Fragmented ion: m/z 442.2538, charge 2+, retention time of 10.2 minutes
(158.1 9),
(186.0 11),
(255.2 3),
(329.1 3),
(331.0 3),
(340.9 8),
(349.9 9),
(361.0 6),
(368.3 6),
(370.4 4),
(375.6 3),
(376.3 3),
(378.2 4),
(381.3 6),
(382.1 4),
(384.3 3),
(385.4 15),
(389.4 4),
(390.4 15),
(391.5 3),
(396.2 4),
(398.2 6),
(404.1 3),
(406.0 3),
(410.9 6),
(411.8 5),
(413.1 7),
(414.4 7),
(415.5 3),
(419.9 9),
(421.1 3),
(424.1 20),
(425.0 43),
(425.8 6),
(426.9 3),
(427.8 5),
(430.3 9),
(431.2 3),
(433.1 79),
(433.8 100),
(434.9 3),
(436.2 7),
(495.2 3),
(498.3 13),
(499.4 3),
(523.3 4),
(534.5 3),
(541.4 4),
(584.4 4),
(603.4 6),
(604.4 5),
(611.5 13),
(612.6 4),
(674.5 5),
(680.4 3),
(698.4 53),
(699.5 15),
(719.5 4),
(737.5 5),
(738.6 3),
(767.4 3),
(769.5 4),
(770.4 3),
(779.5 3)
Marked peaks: 498.3 -> y(4); 611.5 -> y(5); 698.4 -> y(6); 349.9 -> y(6)++; 769.5 -> y(7); 385.4 -> y(7)++; 186.0 -> b(2); 523.3 -> b(5); 737.5 -> b(7); 680.4 -> y(6)-H2O; 255.2 -> b(3)-H2O; 158.1 -> a(2); 433.1 -> prec-H2O++; 499.4 -> y(4) 13C; 612.6 -> y(5) 13C; 699.5 -> y(6) 13C
Candidate peptides:
1) NASIHTIK (99%)
Chemical formula: C38H66N12O12
Calculated mass: 882.4923 Da
Intensity explained: 39%
Bond coverage: 6 of 7
Precursor neutral mass: 882.493 Da

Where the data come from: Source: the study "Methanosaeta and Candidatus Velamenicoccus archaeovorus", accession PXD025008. Sample details: run type: fraction series; organism: Methanosaeta and Candidatus Velamenicoccus archaeovorus (enrichment culture); material: cells; medium: methanogenic medium with limonene as carbon source; extract: 10 000 S pellet (10kS cells); fraction: gel slice 10. Enzyme: trypsin. Acquisition details: instrument LTQ Orbitrap Velos, fragmentation CID. Expect fragment mass errors of up to 0.5 m/z.